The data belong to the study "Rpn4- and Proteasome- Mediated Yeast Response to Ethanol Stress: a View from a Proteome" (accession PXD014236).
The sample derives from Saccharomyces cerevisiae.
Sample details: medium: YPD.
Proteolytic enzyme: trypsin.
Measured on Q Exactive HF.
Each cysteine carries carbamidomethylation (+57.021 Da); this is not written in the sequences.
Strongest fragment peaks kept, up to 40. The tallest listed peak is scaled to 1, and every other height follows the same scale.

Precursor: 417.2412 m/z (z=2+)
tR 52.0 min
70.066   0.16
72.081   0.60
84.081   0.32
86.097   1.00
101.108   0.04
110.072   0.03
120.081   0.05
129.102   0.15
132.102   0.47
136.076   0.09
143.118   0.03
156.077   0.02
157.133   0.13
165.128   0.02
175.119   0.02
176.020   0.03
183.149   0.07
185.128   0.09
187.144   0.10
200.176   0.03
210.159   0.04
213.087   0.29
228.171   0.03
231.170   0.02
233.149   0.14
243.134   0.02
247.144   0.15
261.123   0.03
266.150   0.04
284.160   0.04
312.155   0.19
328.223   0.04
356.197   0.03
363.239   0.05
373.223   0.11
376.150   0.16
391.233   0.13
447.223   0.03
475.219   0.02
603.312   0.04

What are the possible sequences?
KVYPDVL [good]

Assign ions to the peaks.
imm P = 70.066 | imm V = 72.081 | imm K-NH3 = 84.081 | imm L/I = 86.097 | a1 = 101.108 | y1 = 132.102 | imm Y = 136.076 | a2 = 200.176 | b2-H2O = 210.159 | PD internal = 213.087 | b2 = 228.171 | y2 = 231.170 | YP internal = 261.123 | PDV internal = 312.155 | a3 = 363.239 | b3-H2O = 373.223 | YPD internal = 376.150 | b3 = 391.233 | VYPD internal = 475.219 | b5 = 603.312

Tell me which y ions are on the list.
y1 and y2.